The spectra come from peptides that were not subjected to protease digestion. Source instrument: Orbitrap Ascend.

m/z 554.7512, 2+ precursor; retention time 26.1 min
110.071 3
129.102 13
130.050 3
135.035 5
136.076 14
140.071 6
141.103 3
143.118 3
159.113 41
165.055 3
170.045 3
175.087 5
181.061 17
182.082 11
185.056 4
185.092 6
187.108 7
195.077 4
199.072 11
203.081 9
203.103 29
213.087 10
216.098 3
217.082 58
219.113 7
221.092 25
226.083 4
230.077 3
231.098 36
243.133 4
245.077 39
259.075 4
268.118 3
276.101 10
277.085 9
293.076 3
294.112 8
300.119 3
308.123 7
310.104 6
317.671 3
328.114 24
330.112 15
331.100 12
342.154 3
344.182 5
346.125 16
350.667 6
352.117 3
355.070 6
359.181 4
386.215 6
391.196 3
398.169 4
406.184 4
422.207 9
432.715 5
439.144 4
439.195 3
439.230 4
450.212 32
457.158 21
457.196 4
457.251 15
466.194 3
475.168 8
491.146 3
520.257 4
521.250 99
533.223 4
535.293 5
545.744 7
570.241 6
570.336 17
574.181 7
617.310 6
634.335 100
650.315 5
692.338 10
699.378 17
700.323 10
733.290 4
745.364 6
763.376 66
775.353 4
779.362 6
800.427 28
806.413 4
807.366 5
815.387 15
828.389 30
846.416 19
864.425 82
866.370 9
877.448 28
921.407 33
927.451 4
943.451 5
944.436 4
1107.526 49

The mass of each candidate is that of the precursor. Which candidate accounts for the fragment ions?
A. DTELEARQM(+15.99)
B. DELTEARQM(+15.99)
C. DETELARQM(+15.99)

C, sequence DETELARQM(+15.99). Matched fragment ions of the b and y series: 8 for A, 8 for B and 13 for C.

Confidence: confident
What each peak is: 203.10 is internal-ET-CO, 213.09 is internal-ET-H2O, 217.08 is a2, 231.10 is internal-ET, 243.13 is internal-EL, 245.08 is b2, 276.10 is y2-H2O, 277.09 is y2-NH3, 294.11 is y2, 317.67 is y5²⁺, 328.11 is b3-H2O, 344.18 is internal-TEL, 346.13 is b3, 386.22 is y3-CH4SO, 432.72 is y7²⁺, 450.21 is y3, 457.16 is b4-H2O, 457.25 is y4-CH4SO, 475.17 is b4, 521.25 is y4, 545.74 is precursor-H2O²⁺, 570.24 is b5-H2O, 570.34 is y5-CH4SO, 617.31 is y5-NH3, 634.34 is y5, 699.38 is y6-CH4SO, 745.36 is y6-H2O, 763.38 is y6, 800.43 is y7-CH4SO, 815.39 is b7, 846.42 is y7-H2O, 864.43 is y7, 943.45 is b8